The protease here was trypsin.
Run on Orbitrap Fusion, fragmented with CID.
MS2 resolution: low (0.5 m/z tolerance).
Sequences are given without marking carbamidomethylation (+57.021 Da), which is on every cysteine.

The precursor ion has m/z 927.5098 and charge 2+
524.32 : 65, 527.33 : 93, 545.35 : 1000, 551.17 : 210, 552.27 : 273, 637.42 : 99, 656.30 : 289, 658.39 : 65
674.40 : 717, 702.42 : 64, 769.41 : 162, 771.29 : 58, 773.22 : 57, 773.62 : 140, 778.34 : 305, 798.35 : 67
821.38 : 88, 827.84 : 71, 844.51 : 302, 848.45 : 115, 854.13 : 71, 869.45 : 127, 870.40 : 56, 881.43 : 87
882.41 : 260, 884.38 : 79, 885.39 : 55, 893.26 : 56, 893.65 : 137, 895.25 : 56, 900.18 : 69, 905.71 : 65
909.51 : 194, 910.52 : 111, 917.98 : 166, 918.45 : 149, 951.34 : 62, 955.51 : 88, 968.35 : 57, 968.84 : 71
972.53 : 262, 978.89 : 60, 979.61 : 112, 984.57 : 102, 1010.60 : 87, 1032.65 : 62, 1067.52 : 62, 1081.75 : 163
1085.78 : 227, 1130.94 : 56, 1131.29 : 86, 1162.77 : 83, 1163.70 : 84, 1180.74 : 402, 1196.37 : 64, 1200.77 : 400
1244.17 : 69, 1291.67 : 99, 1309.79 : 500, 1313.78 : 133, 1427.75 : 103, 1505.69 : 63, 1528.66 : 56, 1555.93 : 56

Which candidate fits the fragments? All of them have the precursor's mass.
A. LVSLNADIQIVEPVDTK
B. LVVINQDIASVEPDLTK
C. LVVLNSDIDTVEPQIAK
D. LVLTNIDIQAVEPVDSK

Choice D, LVLTNIDIQAVEPVDSK. Matched ions (b and y): 5 for A, 4 for B, 4 for C and 18 for D.

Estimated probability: 99%
Ions assigned:
545.35: y5
674.40: y6
1309.79: b12
1180.74: b11
1200.77: y11
844.51: y8
656.30: y6-H2O
972.53: y9
1085.78: y10
1081.75: b10
769.41: b7
918.45: p-H2O²⁺
773.62: y7
1313.78: y12
1427.75: y13
637.42: b6-NH3
527.33: y5-H2O
955.51: y9-NH3
1010.60: b9
1163.70: b11-NH3
1162.77: b11-H2O
524.32: b5-NH3